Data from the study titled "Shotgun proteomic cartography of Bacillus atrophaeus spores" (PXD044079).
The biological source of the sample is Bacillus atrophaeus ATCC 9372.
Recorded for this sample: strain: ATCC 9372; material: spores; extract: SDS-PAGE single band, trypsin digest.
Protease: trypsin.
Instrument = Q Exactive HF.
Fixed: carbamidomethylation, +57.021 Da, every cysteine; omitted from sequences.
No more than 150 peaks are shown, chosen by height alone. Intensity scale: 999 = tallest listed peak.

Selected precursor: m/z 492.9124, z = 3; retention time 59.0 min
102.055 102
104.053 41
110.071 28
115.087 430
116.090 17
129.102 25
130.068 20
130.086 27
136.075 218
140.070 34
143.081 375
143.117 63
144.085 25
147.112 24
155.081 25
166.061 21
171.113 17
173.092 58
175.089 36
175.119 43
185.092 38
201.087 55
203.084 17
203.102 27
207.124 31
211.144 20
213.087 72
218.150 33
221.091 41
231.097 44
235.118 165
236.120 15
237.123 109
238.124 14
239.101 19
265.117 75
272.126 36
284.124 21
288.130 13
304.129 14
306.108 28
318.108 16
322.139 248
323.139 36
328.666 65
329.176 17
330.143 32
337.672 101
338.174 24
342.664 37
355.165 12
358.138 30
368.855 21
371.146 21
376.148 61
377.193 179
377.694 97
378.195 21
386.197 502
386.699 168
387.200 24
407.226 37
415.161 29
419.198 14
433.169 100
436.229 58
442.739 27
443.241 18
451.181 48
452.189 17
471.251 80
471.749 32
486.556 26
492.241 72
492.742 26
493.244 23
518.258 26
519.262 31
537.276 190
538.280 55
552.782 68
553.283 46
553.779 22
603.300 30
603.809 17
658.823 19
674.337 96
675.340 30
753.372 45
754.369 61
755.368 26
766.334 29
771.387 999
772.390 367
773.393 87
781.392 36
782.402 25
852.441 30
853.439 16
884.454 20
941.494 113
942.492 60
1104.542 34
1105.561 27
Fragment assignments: E immonium at 102.055; H immonium at 110.071; a2 at 115.087; a2 M+1 at 116.090; Y immonium at 136.075; b2 at 143.081; int(GI-CO) at 143.117; b2 M+1 at 144.085; int(GI) at 171.113; int(AE-CO) at 173.092; y1 at 175.119; int(AE) at 201.087; int(ET-CO) at 203.102; int(PH-CO) at 207.124; int(IP) at 211.144; int(ET-H2O) at 213.087; int(YG) at 221.091; int(ET) at 231.097; int(PH) at 235.118; int(PH) M+1 at 236.120; int(TY-CO) at 237.123; int(TY-CO) M+1 at 238.124; int(TY) at 265.117; b3 at 272.126; int(TYG-H2O) at 304.129; int(TYG) at 322.139; int(TYG) M+1 at 323.139; y5-H2O^2+ at 328.666; y5^2+ at 337.672; y5^2+ M+1 at 338.174; b4-H2O at 355.165; y6-H2O^2+ at 377.193; y6-H2O^2+ M+1 at 377.694; y6-H2O^2+ M+2 at 378.195; y6^2+ at 386.197; y6^2+ M+1 at 386.699; y6^2+ M+2 at 387.200; y3-NH3 at 419.198; y3 at 436.229; y7^2+ at 442.739; y7^2+ M+1 at 443.241; int(ETYG) at 451.181; int(ETYG) M+1 at 452.189; y8^2+ at 471.251; y8^2+ M+1 at 471.749; y4-H2O at 519.262; y4 at 537.276; y4 M+1 at 538.280; y9^2+ at 552.782; y9^2+ M+1 at 553.283; y9^2+ M+2 at 553.779; y10^2+ at 603.300; y11-H2O^2+ at 658.823; y5 at 674.337; y5 M+1 at 675.340; y6-H2O at 753.372; y6-NH3 at 754.369; y6-NH3 M+1 at 755.368; y6 at 771.387; y6 M+1 at 772.390; y6 M+2 at 773.393; y8 at 941.494; y8 M+1 at 942.492
Likeliest peptide: AAETYGIPHTFNR, confident, 99%
Mods: none; Molecular formula: C66H97N19O20; Calculated monoisotopic mass: 1475.7157 Da; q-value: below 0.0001; Source protein: Glutamate-1-semialdehyde 2,1-aminomutase (hemL, A0ABM5LZJ0); Protein positions: 340-352; Species: Bacillus atrophaeus; Precursor neutral mass: 1475.715 Da